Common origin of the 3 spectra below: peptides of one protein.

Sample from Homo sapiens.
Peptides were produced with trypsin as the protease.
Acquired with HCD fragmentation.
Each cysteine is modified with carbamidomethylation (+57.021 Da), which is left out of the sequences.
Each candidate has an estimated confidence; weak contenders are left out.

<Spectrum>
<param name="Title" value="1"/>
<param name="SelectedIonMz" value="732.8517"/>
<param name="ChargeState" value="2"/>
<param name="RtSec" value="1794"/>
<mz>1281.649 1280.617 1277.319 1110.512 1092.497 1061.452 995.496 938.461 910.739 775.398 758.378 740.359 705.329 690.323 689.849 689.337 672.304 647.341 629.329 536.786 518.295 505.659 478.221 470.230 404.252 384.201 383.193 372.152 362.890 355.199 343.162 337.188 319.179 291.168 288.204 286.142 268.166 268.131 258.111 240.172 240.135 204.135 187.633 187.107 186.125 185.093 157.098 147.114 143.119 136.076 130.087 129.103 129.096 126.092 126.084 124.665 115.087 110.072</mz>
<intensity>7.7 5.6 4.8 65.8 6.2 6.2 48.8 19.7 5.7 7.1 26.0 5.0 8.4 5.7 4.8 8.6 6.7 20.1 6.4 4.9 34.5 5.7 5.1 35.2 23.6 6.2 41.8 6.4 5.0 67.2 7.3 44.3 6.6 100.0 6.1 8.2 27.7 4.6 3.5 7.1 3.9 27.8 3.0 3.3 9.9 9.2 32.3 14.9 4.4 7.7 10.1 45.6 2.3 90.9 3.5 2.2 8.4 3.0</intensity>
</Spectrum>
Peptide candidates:
* (+42.01)-SPKDGYQENISGK - 90%
* SPK(+42.01)DGYQENISGK - 10%
Peak labels, taking the likeliest candidate:
m/z 291.168: y3
m/z 355.199: b3
m/z 1110.512: y10
m/z 129.103: y1-H2O
m/z 337.188: b3-H2O
m/z 470.230: b4
m/z 518.295: y5
m/z 204.135: y2
m/z 758.378: y7-NH3
m/z 404.252: y4
m/z 647.341: y6
m/z 938.461: y8
m/z 147.114: y1
m/z 130.087: y1-NH3
m/z 186.125: y2-H2O
m/z 136.076: immonium Y
m/z 775.398: y7
m/z 672.304: b6-H2O
m/z 372.152: internal QEN
m/z 629.329: y6-H2O
m/z 1092.497: y10-H2O
m/z 1061.452: b9
m/z 258.111: internal QE
m/z 187.107: y2-NH3

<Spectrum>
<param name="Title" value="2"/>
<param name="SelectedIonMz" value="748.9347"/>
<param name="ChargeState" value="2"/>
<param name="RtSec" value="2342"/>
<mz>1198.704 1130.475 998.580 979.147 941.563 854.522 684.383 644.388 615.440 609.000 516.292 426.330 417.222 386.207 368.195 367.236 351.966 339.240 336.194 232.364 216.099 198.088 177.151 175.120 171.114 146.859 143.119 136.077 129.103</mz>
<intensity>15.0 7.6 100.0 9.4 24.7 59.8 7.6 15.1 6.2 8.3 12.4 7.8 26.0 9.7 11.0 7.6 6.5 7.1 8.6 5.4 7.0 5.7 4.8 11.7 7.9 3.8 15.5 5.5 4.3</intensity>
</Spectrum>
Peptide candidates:
* GIQSLGSPIKVNQR - 99%
Peak labels:
m/z 998.580: y9
m/z 854.522: y7
m/z 417.222: y3
m/z 941.563: y8
m/z 143.119: a2
m/z 644.388: y5
m/z 1198.704: y11
m/z 516.292: y4
m/z 175.120: y1
m/z 368.195: b4-H2O
m/z 386.207: b4
m/z 171.114: b2
m/z 339.240: internal PIK
m/z 216.099: internal QS
m/z 198.088: internal QS-H2O

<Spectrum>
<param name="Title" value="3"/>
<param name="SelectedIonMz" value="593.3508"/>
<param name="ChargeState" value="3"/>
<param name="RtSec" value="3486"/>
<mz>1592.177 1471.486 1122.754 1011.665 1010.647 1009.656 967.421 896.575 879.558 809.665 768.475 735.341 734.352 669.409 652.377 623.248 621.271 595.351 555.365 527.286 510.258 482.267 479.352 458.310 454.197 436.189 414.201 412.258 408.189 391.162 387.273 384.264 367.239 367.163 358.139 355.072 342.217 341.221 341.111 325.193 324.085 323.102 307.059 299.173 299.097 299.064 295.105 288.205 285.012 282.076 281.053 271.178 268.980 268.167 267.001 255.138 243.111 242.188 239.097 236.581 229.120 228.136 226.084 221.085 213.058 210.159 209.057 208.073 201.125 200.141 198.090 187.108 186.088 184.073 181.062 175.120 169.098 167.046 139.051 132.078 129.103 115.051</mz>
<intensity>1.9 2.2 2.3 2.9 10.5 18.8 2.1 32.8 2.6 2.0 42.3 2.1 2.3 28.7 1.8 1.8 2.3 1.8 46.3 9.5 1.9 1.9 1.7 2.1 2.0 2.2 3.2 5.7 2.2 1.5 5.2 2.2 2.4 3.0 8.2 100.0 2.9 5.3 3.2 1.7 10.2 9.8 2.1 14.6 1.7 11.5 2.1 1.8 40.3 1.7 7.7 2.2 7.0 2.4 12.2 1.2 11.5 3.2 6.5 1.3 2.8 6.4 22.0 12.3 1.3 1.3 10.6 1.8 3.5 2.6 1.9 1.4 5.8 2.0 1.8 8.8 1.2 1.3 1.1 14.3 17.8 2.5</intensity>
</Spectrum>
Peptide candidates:
* NQDLANLIKVNPAVIR - 99%
Peak labels:
m/z 555.365: y5
m/z 768.475: y7
m/z 896.575: y8
m/z 669.409: y6
m/z 226.084: b2-NH3
m/z 1009.656: y9
m/z 299.173: internal LAN
m/z 243.111: b2
m/z 175.120: y1
m/z 358.139: b3
m/z 412.258: internal LANL
m/z 341.221: internal NLI
m/z 387.273: y3
m/z 341.111: b3-NH3
m/z 414.201: internal DLAN
m/z 342.217: internal KVN
m/z 268.167: internal PAV
m/z 1122.754: y10
m/z 271.178: y2-NH3
m/z 458.310: y4
m/z 454.197: b4-NH3
m/z 288.205: y2
m/z 652.377: y6-NH3

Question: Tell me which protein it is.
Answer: Sciellin (SCEL, O95171).

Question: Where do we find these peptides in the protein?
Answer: GIQSLGSPIKVNQR (306-319), NQDLANLIKVNPAVIR (505-520), SPKDGYQENISGK (590-602).

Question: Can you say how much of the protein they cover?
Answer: Out of 688 residues, 43; that is 6%.